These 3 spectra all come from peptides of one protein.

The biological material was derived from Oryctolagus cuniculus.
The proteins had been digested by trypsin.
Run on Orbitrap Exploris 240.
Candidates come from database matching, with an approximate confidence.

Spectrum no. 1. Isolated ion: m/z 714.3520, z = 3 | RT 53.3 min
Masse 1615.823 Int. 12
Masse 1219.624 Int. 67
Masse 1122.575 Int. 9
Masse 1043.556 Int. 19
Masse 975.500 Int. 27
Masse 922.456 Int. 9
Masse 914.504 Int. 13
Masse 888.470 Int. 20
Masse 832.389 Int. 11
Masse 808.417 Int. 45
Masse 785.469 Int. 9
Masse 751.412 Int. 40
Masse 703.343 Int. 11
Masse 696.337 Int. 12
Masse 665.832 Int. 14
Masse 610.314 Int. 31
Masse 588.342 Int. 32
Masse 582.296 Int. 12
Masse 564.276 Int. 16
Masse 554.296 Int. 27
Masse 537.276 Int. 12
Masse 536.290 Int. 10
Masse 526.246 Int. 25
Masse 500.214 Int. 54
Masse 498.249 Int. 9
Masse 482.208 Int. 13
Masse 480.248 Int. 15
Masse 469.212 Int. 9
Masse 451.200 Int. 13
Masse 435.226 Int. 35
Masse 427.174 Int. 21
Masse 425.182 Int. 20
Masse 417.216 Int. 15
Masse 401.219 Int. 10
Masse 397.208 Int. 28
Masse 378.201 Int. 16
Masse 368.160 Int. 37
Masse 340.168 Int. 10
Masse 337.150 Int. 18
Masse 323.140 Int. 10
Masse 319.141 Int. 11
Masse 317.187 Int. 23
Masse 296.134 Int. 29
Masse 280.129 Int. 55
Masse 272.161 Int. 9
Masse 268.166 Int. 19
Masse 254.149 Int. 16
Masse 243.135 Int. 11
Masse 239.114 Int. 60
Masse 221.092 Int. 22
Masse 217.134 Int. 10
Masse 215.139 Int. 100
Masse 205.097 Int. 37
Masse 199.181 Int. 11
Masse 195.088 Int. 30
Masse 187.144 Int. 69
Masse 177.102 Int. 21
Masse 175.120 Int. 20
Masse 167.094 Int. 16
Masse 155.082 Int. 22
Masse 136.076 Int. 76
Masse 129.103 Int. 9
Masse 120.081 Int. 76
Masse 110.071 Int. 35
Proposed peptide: THGMVPGLEPFSHYSLNVR, 90%
Identified fragments: immonium H at 110.07, immonium F at 120.08, immonium Y at 136.08, internal PG at 155.08, internal HG-CO at 167.09, y1 at 175.12, internal HG at 195.09, internal LE-CO at 215.14, b2 at 239.11, internal LE at 243.14, internal VPG at 254.15, internal PGL at 268.17, b3 at 296.13, b8²⁺ at 397.21, b4 at 427.17, a5 at 498.25, b5 at 526.25, y5 at 588.34, y10²⁺ at 610.31, y11-H2O²⁺ at 665.83, y6 at 751.41, y14²⁺ at 808.42, y7 at 888.47, b9 at 922.46, y8 at 975.50, y9 at 1122.58, y10 at 1219.62, y14 at 1615.82

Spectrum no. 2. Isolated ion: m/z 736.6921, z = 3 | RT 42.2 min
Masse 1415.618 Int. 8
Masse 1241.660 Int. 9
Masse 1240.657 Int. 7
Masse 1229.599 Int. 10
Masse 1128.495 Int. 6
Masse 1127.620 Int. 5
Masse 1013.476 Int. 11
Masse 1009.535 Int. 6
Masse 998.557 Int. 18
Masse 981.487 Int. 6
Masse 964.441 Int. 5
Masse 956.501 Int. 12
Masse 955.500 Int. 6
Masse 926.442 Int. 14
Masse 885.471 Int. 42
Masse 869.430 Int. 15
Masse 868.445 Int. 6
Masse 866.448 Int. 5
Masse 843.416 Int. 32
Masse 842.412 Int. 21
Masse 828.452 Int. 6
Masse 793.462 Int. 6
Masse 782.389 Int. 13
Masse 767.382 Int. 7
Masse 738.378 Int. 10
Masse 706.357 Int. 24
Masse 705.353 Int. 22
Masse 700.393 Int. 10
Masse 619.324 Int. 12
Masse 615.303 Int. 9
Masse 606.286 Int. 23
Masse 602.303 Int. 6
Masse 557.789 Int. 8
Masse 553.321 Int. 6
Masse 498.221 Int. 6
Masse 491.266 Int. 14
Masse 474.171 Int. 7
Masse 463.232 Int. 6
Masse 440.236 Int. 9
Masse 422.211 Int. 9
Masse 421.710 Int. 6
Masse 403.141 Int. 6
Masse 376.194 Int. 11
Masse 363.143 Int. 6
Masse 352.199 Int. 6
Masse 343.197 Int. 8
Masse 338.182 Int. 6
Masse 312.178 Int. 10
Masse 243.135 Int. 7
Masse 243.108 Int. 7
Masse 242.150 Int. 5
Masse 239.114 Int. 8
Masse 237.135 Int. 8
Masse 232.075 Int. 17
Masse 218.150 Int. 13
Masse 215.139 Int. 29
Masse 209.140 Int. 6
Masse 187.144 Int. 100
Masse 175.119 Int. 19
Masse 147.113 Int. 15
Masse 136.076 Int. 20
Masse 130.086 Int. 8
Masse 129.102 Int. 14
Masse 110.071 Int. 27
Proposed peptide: TLQITHVSEADSGSYQC[Carbamidomethyl]IAK, 99%
Identified fragments: immonium H at 110.07, y1-H2O at 129.10, y1-NH3 at 130.09, immonium Y at 136.08, y1 at 147.11, a2 at 187.14, internal HV-CO at 209.14, b2 at 215.14, y2 at 218.15, internal HV at 237.14, internal TH at 239.11, internal LQ at 242.15, internal THV at 338.18, b3 at 343.20, internal ITH at 352.20, y4 at 491.27, y5-NH3 at 602.30, y5 at 619.32, y6 at 782.39, b7 at 793.46, y7 at 869.43, y8 at 926.44, b9 at 1009.54, y9 at 1013.48, y10 at 1128.50, y13 at 1415.62

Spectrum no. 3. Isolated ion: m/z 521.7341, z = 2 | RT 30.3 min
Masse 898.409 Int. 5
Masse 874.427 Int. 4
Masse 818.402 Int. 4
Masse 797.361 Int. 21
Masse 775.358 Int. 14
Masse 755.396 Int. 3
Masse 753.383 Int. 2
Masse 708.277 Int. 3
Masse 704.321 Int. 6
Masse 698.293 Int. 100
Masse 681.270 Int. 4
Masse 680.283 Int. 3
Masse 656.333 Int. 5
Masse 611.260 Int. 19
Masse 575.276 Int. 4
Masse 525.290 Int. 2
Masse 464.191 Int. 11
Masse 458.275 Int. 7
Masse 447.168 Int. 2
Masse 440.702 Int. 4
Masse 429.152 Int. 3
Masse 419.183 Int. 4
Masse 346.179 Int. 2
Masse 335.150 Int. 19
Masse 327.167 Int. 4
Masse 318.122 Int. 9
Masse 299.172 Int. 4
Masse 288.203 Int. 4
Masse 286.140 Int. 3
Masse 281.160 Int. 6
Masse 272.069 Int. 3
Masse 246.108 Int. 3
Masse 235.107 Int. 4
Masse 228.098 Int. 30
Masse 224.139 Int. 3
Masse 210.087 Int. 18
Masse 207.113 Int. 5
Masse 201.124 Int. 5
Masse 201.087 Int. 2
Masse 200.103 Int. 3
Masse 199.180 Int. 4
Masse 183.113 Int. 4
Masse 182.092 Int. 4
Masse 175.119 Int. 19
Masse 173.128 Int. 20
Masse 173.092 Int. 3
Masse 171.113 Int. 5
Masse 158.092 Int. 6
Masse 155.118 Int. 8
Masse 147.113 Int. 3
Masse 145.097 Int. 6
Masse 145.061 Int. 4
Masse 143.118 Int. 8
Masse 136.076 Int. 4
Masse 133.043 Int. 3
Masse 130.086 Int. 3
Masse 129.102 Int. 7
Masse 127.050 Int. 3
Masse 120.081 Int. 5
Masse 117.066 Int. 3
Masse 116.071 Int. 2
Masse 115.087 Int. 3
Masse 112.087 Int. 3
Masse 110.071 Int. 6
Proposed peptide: GSTVSFEC[Carbamidomethyl]R, 99%
Identified fragments: immonium R-NH3 at 112.09, a2 at 117.07, immonium F at 120.08, b2-H2O at 127.05, immonium C(cam) at 133.04, b2 at 145.06, y1-NH3 at 158.09, internal TV-CO at 173.13, y1 at 175.12, internal TV-H2O at 183.11, internal TV at 201.12, internal SF-CO at 207.11, b3-H2O at 228.10, internal SF at 235.11, b3 at 246.11, y2-NH3 at 318.12, b4-H2O at 327.17, y2 at 335.15, y7-H2O²⁺ at 440.70, y3-NH3 at 447.17, y3 at 464.19, y4 at 611.26, y5-H2O at 680.28, y5-NH3 at 681.27, y5 at 698.29, y6 at 797.36, y7 at 898.41

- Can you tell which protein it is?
  Neuronal cell adhesion molecule (NRCAM, A0A5F9DCZ1).

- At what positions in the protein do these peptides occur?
  TLQITHVSEADSGSYQCIAK (324-343), GSTVSFECR (560-568), THGMVPGLEPFSHYSLNVR (911-929).

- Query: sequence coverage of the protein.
  Of the 1305 residues in the protein, the peptides cover 48, or 4%.